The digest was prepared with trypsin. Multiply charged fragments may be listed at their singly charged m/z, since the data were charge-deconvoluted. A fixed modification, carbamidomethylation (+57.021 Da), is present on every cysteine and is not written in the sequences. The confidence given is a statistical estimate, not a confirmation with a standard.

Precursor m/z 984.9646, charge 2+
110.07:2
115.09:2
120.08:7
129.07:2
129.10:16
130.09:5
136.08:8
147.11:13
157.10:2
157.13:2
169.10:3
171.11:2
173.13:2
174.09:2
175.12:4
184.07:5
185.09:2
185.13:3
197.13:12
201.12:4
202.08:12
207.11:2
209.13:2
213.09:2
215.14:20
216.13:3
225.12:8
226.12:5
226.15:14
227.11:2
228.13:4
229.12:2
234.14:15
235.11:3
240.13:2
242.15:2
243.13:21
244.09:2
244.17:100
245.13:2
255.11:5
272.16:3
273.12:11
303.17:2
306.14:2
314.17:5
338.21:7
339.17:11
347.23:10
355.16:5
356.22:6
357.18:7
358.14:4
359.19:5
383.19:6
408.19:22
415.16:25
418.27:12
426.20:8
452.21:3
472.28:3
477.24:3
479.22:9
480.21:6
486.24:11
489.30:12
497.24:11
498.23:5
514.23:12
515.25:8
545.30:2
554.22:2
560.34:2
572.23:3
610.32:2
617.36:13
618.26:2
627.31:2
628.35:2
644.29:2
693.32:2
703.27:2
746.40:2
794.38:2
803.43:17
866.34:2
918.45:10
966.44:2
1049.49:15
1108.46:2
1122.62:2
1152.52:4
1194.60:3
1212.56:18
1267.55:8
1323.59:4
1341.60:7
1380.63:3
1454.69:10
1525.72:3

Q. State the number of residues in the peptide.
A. It contains 19 residues.

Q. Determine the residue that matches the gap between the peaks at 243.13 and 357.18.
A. The residue mass of asparagine (N) is 114.04, which matches the gap of 114.05.

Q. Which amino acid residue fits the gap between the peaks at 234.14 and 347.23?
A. gap=113.09; residue=leucine or isoleucine (L/I); residue mass=113.08

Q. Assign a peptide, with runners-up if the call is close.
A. EINSALEYMDGEGAAALSK
Match confidence: 0.99
Next best: none

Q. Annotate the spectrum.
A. 243.13 -> b2; 215.14 -> a2; 1212.56 -> y12; 803.43 -> y9; 129.10 -> y1-H2O; 234.14 -> y2; 1049.49 -> y11; 147.11 -> y1; 617.36 -> y7; 202.08 -> int(NS); 418.27 -> y4; 489.30 -> y5; 339.17 -> b3-H2O; 273.12 -> int(NSA); 497.24 -> b5-H2O; 918.45 -> y10; 347.23 -> y3; 1454.69 -> y14; 225.12 -> b2-H2O; 136.08 -> imm. Y; 515.25 -> b5; 426.20 -> b4-H2O; 357.18 -> b3; 1341.60 -> y13; 184.07 -> int(NS-H2O); 314.17 -> int(ALE); 255.11 -> int(NSA-H2O); 130.09 -> y1-NH3; 228.13 -> int(IN); 201.12 -> int(LS); 1323.59 -> y13-H2O; 216.13 -> y2-H2O; 472.28 -> y5-NH3; 185.13 -> int(AL); 477.24 -> int(ALEY); 1525.72 -> y15; 272.16 -> int(SAL); 560.34 -> y6; 129.07 -> int(GA); 157.13 -> int(AL-CO); 174.09 -> int(NS-CO); 610.32 -> b6-H2O; 746.40 -> y8; 173.13 -> int(LS-CO); 244.09 -> int(GEG)